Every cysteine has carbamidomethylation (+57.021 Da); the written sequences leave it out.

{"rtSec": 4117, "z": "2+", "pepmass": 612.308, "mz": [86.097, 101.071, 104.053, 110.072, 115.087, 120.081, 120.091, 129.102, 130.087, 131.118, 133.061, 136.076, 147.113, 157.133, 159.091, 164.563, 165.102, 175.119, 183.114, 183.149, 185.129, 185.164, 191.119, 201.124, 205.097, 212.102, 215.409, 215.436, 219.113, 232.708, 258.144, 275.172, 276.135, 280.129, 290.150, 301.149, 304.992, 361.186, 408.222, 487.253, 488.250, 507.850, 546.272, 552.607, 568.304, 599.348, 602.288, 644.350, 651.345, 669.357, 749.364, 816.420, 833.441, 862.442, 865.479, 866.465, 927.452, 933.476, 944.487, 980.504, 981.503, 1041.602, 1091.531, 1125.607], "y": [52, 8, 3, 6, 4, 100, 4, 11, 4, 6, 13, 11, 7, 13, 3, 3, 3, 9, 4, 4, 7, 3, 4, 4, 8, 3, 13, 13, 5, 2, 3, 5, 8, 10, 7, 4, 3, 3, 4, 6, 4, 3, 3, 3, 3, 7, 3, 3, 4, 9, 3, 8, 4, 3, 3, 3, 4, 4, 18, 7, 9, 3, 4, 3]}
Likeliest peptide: KGDPLGTFQFGG
Estimated probability: 0.99
Mods: none | Molecular formula: C56H82N14O17 | Cleavages seen: 6 of 11 | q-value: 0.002 | Precursor neutral mass: 1222.601 Da | Cleavage: one end was not made by the enzyme
Annotated peaks: 86.097 L/I immonium, 101.071 Q immonium, 120.081 F immonium, 133.061 y2, 205.097 FG internal, 276.135 FQ internal, 280.129 y3, 301.149 b3, 546.272 b10++, 568.304 b6, 651.345 b7-H2O, 669.357 b7, 816.420 b8, 927.452 b9-NH3, 944.487 b9, 1091.531 b10

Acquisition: The proteins had been digested by trypsin. Setup: Q Exactive HF-X, HCD.